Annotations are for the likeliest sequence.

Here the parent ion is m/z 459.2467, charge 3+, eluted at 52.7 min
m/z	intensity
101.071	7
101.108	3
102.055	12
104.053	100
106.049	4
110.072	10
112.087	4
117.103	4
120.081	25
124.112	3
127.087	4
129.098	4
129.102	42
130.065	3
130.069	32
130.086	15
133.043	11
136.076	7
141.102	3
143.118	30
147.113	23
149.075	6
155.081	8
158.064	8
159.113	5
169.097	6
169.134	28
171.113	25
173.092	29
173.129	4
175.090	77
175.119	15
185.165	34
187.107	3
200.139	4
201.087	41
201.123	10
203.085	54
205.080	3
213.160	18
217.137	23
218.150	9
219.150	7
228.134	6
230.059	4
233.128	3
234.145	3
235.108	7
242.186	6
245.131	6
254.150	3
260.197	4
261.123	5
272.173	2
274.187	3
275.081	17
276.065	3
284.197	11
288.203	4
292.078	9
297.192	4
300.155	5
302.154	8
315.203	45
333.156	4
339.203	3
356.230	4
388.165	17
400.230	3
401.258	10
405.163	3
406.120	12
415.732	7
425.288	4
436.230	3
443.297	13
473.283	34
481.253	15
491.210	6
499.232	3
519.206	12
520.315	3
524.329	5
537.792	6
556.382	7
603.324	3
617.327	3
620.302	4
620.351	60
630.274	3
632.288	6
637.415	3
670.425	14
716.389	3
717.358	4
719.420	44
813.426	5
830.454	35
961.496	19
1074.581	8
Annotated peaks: K immonium = 101.108, M immonium = 104.053, y1-H2O = 129.102, y1-NH3 = 130.086, C(cam) immonium = 133.043, y1 = 147.113, a2 = 175.090, y2-H2O = 200.139, y2-NH3 = 201.123, b2 = 203.085, y2 = 218.150, int(AVL) = 284.197, y3-H2O = 297.192, b3 = 302.154, y3 = 315.203, int(NLK) = 356.230, int(C[Carbamidomethyl]NL) = 388.165, int(LMC[Carbamidomethyl]) = 405.163, int(MC[Carbamidomethyl]N) = 406.120, y7++ = 415.732, y4-H2O = 425.288, y4 = 443.297, y8++ = 481.253, int(LMC[Carbamidomethyl]N) = 519.206, y9++ = 537.792, y5 = 556.382, y6 = 670.425, y7-NH3 = 813.426, y7 = 830.454, y8 = 961.496, y9 = 1074.581
Peptide call: MAVLMC[Carbamidomethyl]NLKPAK - 0.99
Formula: C59H106N16O15S3
Precursor error: -0.2 ppm
Bond coverage: 10 of 11
Species: Dicentrarchus labrax

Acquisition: The material is from Dicentrarchus labrax. Conditions of this sample: material: liver; time: 85 days of feeding. Proteolysis was carried out with trypsin. The spectra were recorded on Q Exactive.